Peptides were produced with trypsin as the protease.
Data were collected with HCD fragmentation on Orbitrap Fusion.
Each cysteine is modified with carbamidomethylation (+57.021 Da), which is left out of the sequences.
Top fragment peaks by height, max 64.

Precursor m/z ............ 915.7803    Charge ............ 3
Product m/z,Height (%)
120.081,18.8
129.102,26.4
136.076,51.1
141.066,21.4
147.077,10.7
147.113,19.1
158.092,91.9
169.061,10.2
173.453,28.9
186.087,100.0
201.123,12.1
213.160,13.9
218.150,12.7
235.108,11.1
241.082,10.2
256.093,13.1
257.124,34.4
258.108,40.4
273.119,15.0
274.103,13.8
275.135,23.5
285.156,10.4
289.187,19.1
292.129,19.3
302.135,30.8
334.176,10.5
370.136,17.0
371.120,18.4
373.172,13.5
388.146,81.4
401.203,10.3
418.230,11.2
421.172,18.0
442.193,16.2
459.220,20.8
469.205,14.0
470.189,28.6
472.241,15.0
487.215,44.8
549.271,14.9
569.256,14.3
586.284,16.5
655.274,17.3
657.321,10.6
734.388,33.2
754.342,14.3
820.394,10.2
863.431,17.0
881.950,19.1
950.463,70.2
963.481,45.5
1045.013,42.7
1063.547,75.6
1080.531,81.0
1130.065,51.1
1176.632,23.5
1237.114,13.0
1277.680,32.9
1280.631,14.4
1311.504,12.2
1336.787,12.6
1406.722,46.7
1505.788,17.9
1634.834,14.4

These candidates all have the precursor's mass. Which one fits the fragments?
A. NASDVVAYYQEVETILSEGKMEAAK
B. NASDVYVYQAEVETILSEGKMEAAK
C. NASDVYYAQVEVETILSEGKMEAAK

NASDVVAYYQEVETILSEGKMEAAK, listed as A.

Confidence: 0.99
Interpreted peaks:
mz,ion
147.113,y1
218.150,y2
289.187,y3
418.230,y4
549.271,y5
734.388,y7
863.431,y8
950.463,y9
1063.547,y10
1176.632,y11
1277.680,y12
1406.722,y13
1505.788,y14
1634.834,y15
881.950,y16^2
963.481,y17^2
1045.013,y18^2
1080.531,y19^2
1130.065,y20^2
1237.114,y22^2
1280.631,y23^2
186.087,b2
273.119,b3
388.146,b4
487.215,b5
586.284,b6
657.321,b7
129.102,y1-H2O
201.123,y2-NH3
401.203,y4-NH3
169.061,b2-NH3
256.093,b3-NH3
370.136,b4-H2O
371.120,b4-NH3
469.205,b5-H2O
470.189,b5-NH3
569.256,b6-NH3
158.092,a2
459.220,a5
235.108,AY internal
258.108,QE internal
274.103,ASD internal
292.129,YQ internal
302.135,SDV internal
334.176,VAY internal
373.172,ASDV internal
421.172,YQE internal
136.076,imm(Y)